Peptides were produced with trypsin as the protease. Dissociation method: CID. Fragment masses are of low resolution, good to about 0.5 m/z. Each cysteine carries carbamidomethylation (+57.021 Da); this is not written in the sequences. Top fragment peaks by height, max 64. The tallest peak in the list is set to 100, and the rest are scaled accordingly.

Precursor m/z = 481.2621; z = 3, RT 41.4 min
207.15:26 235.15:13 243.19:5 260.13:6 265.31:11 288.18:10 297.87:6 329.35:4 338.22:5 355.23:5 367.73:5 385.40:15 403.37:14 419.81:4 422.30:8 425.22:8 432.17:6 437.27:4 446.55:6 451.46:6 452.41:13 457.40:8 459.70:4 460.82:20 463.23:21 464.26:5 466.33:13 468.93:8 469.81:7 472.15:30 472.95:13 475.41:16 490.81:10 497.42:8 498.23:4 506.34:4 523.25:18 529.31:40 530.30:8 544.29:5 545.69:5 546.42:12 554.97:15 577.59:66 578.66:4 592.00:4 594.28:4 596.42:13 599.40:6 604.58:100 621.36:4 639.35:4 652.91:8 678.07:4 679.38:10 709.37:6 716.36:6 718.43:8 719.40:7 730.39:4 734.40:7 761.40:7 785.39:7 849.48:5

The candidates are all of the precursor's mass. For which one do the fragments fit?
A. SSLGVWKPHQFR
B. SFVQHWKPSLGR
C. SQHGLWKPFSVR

B
Per candidate, the matched b and y ions number 3 for A, 13 for B and 5 for C.

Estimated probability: 0.99
Assignments: 604.58 y10^2, 529.31 y5, 207.15 a2, 475.41 precursor-H2O^3, 554.97 y9^2, 403.37 y10^3, 235.15 b2, 452.41 y11^3, 265.31 y5^2, 490.81 y8^2, 530.30 y5 M+1, 422.30 y7^2, 457.40 b7^2, 785.39 b6, 599.40 b5, 432.17 y4, 678.07 y11^2, 329.35 y6^2